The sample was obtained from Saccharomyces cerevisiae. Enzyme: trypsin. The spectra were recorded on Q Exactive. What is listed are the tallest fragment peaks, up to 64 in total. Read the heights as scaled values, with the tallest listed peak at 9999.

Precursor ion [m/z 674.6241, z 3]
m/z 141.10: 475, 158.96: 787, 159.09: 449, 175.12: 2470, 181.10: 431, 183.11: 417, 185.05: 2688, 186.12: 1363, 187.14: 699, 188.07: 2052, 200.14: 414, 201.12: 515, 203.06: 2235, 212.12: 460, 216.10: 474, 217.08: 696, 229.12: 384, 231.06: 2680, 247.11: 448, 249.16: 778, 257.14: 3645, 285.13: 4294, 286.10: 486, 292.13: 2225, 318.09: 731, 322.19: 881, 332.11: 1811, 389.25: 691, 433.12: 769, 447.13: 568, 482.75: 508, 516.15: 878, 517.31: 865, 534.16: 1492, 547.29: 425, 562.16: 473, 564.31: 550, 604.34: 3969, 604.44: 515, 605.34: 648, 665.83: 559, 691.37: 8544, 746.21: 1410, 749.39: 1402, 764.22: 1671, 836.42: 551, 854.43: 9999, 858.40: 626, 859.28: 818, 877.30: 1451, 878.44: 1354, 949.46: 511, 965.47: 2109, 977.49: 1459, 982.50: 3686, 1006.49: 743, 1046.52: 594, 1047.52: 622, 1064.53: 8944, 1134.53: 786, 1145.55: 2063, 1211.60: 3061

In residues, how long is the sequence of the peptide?
Peptide length = 17 residues.

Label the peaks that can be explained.
m/z 175.12: y1 +R
m/z 389.25: y3 +TL
m/z 517.31: y4 +Q
m/z 604.34: y5 +S
m/z 691.37: y6 +S
m/z 854.43: y7 +Y
m/z 982.50: y8 +Q
m/z 1145.55: y9 +Y
m/z 231.06: b2 +DD
m/z 332.11: b3 +T
m/z 447.13: b4 +D
m/z 562.16: b5 +D
m/z 764.22: b7 +SD
m/z 877.30: b8 +I
m/z 186.12: y3-H2O(2+)
m/z 836.42: y7-H2O
m/z 965.47: y8-NH3
m/z 482.75: y8-H2O(2+)
m/z 746.21: b7-H2O
m/z 859.28: b8-H2O
m/z 203.06: a2
m/z 534.16: a5
m/z 201.12: internal DI-CO
m/z 216.10: internal SQ
m/z 217.08: internal DT
m/z 229.12: internal DI
m/z 292.13: internal YQ
m/z 318.09: internal DDS
m/z 433.12: internal DDSD

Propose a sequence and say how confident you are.
1) DDTDDSDIYQYSSQTLR	confident, 99%

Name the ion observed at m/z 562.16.
The m/z 562.16 peak is b5, meaning the first 5 residues (DDTDD), charge 1+.

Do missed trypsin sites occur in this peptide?
There are none.

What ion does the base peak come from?
The identity of the m/z 854.43 peak is y7: the last 7 residues (YSSQTLR), charge 1+.

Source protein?
Protein PAL1 (PAL1, Q05518), residues 302 to 318.